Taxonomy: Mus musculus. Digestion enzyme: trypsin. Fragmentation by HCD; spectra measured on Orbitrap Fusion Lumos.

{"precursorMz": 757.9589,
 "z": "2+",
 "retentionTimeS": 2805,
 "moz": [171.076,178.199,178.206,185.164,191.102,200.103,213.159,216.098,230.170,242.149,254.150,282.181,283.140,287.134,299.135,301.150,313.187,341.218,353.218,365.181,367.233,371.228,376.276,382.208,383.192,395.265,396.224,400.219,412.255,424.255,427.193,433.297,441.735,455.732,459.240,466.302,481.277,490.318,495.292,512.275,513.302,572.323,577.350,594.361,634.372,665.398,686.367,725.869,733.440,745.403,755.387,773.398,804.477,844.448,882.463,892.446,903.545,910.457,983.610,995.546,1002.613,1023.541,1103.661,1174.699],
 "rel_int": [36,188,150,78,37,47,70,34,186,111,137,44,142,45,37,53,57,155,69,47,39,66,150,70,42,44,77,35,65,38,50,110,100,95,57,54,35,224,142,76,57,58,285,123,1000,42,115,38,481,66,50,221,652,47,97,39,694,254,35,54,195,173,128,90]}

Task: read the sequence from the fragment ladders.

The precursor is at m/z 757.9589, its charge is 2+, and its neutral mass is 1513.903 Da.

y ladder as read from the C-terminus, with water plus a proton (19.018) as the base:
y1 376.276: +357.258 = K(+229.16)
y2 433.297: +57.021 = G
y3 490.318: +57.021 = G
y4 577.350: +87.032 = S
y5 634.372: +57.022 = G
y6 733.440: +99.068 = V
y7 804.477: +71.037 = A
y8 903.545: +99.068 = V
y9 1002.613: +99.068 = V
y10 1103.661: +101.048 = T
y11 1174.699: +71.038 = A
MH+ - last y ion: 340.21 = a gap of unknown composition

From a start of one proton (1.007), the b ions read from the N-terminal end:
b2 213.159: +212.152 = a gap consistent with L/I + V
b3 341.218: +128.059 = Q
b4 412.255: +71.037 = A
b5 513.302: +101.047 = T

Partial sequence: <212.152>QATVVAVGSGGK[+229.1629].

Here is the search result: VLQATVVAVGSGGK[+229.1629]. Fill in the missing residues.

Gap 212.152 -> VL (212.152)
Peptide mass: 1513.903 Da (calculated).

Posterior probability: 99%
Matched peaks: y1 (376.276); y2 (433.297); y3 (490.318); y4 (577.350); y5 (634.372); y6 (733.440); y7 (804.477); y8 (903.545); y9 (1002.613); y10 (1103.661); y11 (1174.699); b2 (213.159); b3 (341.218); b4 (412.255); b5 (513.302); b5-H2O (495.292); b6-H2O (594.361); a2 (185.164); internal-QA (200.103); internal-LQ (242.149); internal-QAT-H2O (283.140); internal-QAT (301.150); internal-LQA (313.187); internal-ATVV (371.228); internal-QATV (400.219); tag ion (230.170)